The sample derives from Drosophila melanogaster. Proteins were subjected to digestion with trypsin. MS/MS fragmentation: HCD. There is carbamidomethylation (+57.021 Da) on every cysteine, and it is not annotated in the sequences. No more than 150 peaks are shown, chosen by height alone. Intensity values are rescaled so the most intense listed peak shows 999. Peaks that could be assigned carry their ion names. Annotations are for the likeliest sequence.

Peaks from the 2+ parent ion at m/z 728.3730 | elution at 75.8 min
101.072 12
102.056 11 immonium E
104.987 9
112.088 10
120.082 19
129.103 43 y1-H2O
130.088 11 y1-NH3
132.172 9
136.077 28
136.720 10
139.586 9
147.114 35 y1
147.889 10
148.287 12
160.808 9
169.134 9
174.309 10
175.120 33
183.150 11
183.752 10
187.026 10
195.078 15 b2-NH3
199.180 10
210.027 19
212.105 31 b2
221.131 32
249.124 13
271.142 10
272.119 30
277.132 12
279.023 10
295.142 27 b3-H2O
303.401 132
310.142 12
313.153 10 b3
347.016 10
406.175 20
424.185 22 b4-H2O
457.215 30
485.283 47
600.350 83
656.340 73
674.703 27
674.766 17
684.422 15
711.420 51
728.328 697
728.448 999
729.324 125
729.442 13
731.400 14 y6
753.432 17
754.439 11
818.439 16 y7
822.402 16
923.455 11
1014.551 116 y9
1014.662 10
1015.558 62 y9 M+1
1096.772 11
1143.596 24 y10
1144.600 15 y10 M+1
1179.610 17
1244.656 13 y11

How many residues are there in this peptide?
It contains 13 residues.

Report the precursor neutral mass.
1454.731 Da, which is the difference m/z − 1.00728 multiplied by 2.

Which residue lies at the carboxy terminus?
Residue: lysine (K).

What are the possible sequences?
* NPTEPVSNDEIIK, 99%

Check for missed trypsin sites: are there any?
There are none.

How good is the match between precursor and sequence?
The calculated m/z comes out at 728.3699, for an error of +4.2 ppm.